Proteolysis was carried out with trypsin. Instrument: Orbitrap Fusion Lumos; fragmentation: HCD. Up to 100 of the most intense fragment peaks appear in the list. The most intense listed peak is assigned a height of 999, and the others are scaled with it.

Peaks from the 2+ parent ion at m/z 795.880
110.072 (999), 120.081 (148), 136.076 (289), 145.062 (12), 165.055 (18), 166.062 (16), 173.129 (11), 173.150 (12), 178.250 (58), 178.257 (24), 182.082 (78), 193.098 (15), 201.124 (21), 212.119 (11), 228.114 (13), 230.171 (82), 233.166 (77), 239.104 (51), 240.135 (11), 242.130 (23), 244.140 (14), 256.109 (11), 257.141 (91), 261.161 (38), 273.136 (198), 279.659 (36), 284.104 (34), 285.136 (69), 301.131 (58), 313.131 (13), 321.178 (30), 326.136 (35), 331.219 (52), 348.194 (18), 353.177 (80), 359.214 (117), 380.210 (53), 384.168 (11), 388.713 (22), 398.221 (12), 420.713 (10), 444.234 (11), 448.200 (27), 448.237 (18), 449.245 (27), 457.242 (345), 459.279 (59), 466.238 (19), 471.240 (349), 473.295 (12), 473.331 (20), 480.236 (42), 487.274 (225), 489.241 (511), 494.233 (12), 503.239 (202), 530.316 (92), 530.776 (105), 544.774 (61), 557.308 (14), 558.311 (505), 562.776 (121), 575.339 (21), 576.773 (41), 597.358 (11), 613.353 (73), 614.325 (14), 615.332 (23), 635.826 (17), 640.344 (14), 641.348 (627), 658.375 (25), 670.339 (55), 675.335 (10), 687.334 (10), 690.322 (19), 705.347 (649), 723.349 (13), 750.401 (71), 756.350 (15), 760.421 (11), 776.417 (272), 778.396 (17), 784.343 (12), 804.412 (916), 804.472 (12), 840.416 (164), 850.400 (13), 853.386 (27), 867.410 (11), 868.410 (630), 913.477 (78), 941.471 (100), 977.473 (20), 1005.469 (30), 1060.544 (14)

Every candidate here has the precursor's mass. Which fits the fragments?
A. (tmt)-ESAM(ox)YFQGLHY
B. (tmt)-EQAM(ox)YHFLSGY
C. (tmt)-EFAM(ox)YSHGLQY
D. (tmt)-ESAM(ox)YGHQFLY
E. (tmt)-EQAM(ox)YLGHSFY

Option B: (tmt)-EQAM(ox)YHFLSGY.

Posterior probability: 99%
Marked peaks: Imm-H (110.072); b5-CH4SO+ (804.412); b4+ (705.347); b5+ (868.410); b4-CH4SO+ (641.348); b3+ (558.311); Imm-Y (136.076); b2+ (487.274); b6++ (503.239); int(YH-CO) (273.136); a5+ (840.416); Imm-F (120.081); b1+ (359.214); b6-CH4SO+ (941.471); a3+ (530.316); int(HF-CO) (257.141); intact tag (230.171); y1+ (182.082); int(FL-CO) (233.166); int(HF) (285.136); a2+ (459.279); int(YH) (301.131); a1+ (331.219); y2+ (239.104); b7++ (576.773); int(FL) (261.161); y3+ (326.136); b6+ (1005.469); int(YHF) (448.200); int(LS) (201.124); a6+ (977.473); int(FLS) (348.194); y6+ (723.349); b5-H2O+ (850.400); int(HFL) (398.221); b6-H2O++ (494.233); int(SG) (145.062); int(LS-CO) (173.129); b4-H2O+ (687.334)